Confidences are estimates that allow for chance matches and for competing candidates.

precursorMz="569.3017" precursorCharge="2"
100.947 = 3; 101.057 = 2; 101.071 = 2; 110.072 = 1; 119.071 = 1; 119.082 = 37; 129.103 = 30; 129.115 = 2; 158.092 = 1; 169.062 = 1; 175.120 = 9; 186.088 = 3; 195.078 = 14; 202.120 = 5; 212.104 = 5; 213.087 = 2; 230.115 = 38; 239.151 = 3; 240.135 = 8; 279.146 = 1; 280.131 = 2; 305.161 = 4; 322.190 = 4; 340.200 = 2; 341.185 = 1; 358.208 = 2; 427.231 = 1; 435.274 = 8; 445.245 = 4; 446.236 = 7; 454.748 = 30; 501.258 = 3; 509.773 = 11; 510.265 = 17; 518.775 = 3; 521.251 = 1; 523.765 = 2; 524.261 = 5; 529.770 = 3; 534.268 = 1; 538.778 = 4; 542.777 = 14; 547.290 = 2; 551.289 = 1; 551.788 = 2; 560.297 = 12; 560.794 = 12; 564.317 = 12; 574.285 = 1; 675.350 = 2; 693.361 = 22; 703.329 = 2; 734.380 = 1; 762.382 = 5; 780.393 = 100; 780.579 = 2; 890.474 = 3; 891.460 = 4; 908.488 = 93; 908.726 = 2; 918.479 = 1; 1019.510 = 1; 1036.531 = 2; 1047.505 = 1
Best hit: TQKSEELFR
Confidence: high, 99%
Chemical formula: C49H80N14O17
Monoisotopic mass: 1136.5826 Da
Bonds covered: 8 of 8
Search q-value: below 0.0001
Species: Acididesulfobacillus acetoxydans
Measured neutral mass: 1136.589 Da
Order not shown by the fragments: none
Marked peaks: {"175.120": "y1", "322.190": "y2", "435.274": "y3", "564.317": "y4", "693.361": "y5", "780.393": "y6", "908.488": "y7", "454.748": "y7^2", "518.775": "y8^2", "230.115": "b2", "358.208": "b3", "445.245": "b4", "574.285": "b5", "703.329": "b6", "158.092": "y1-17", "305.161": "y2-17", "547.290": "y4-17", "675.350": "y5-18", "762.382": "y6-18", "890.474": "y7-18", "891.460": "y7-17", "446.236": "y7-17^2", "509.773": "y8-18^2", "510.265": "y8-17^2", "212.104": "b2-18", "213.087": "b2-17", "340.200": "b3-18", "341.185": "b3-17", "427.231": "b4-18", "202.120": "a2", "560.297": "prec-18^2", "560.794": "prec-17^2", "101.071": "immonium Q", "129.115": "immonium R"}

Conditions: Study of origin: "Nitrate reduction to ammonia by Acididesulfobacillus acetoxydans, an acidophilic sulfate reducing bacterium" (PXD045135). The analysed material came from Acididesulfobacillus acetoxydans. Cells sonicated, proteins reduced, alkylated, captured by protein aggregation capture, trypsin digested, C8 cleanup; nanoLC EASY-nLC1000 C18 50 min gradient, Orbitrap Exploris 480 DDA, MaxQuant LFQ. The digest was prepared with trypsin. Acquisition: HCD on Orbitrap Exploris 480.